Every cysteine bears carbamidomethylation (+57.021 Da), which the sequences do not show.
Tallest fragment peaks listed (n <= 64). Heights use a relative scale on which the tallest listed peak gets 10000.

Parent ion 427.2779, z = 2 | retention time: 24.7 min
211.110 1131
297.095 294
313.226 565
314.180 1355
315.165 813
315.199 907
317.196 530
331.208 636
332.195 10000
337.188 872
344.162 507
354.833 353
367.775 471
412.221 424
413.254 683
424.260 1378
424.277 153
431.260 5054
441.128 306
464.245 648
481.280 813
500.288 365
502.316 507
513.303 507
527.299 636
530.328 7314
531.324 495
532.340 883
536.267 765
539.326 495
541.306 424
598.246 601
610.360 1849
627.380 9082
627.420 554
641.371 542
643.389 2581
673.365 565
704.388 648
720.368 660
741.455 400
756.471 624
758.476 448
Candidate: LIPVVQGK [0.98]
PTMs: none | Molecular formula: C40H72N10O10 | Calculated monoisotopic mass: 852.5433 Da | Error: -2.4 ppm | Explained intensity: 64% | Backbone bonds with an ion: 4 of 7 | Source protein: Imidazolonepropionase related amidohydrolase (CCNA_02051, A0A0H3C8U8) | Protein positions: 252-259 | Taxon: Caulobacter vibrioides | Observed mass: 852.541 Da | Termini: one end was not made by the enzyme | Order not shown by the fragments: Q6-K8
Matched peaks: 314.180 y3-H2O+; 315.165 y3-NH3+; 332.195 y3+; 413.254 y4-H2O+; 431.260 y4+; 481.280 PVVQG internal; 513.303 y5-NH3+; 530.328 y5+; 610.360 y6-NH3+; 627.380 y6+

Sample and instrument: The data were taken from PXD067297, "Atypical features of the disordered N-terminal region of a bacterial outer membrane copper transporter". The sample was obtained from Caulobacter vibrioides NA1000. Conditions of this sample: strain: NA1000; medium: PYE. Proteins were digested with trypsin. The peptides were measured on timsTOF Pro.